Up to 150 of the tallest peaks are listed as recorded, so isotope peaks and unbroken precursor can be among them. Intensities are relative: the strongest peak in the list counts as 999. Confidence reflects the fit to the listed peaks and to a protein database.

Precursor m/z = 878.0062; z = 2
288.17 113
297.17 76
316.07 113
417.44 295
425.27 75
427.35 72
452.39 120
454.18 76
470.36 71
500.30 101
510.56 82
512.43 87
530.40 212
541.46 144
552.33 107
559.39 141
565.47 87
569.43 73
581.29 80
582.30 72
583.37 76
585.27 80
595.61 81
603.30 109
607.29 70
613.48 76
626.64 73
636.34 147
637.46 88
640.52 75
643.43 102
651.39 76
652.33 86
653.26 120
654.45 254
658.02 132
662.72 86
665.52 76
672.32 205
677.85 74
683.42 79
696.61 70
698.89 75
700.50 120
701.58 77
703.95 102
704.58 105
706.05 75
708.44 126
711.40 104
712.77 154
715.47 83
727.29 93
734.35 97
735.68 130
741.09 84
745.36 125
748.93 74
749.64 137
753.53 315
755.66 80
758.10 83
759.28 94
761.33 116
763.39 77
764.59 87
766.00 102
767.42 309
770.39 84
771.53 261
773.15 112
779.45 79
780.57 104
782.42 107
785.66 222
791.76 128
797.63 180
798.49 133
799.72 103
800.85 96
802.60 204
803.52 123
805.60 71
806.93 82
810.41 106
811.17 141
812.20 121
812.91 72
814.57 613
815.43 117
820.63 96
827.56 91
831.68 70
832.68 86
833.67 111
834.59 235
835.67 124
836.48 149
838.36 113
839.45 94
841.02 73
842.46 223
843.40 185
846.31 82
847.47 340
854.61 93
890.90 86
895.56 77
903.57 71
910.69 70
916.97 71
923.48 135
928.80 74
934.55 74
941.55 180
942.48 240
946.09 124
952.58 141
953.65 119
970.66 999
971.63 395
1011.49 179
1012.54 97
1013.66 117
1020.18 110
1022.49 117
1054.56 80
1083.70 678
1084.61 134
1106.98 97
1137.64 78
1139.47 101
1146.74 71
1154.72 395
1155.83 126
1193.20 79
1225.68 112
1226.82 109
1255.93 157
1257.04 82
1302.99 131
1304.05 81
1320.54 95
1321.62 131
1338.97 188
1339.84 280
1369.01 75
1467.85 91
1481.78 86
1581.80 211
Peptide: LISDATALVGNGLIELR - 0.80 / LISDATALGVNGLIELR - 0.15
Two adjacent residues could be the other way round.
Observed mass: 1753.998 Da
Peak assignments, taking the likeliest candidate:
y_2: 288.17
y_3: 417.44
y_4: 530.40
y_5: 643.43
y_6: 700.50
y_7: 814.57
y_9: 970.66
y_10: 1083.70
y_11: 1154.72
y_12: 1255.93
b_5: 500.30
b_7: 672.32
b_10: 941.55
b_13: 1225.68
b_15: 1467.85
y_4-H2O: 512.43
y_6-NH3: 683.42
y_8-H2O^2: 427.35
y_11-NH3: 1137.64
b_6-H2O: 583.37
b_7-H2O: 654.45
b_8-H2O: 767.42
y_7 isotope: 815.43
y_9 isotope: 971.63
y_10 isotope: 1084.61
y_11 isotope: 1155.83
y_12 isotope: 1257.04

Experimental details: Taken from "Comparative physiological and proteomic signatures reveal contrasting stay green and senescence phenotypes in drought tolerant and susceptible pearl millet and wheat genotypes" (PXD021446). The study's record names Triticum aestivum and [Pennisetum] glaucum subsp. monodii. Sample details: extract: total protein, SDS-PAGE pre-fractionated, in-gel tryptic digest. Digested with trypsin. The measurements used LTQ Orbitrap Elite as the mass spectrometer and CID for fragmentation. Fragments were measured at unit resolution, so match them within 0.5 m/z.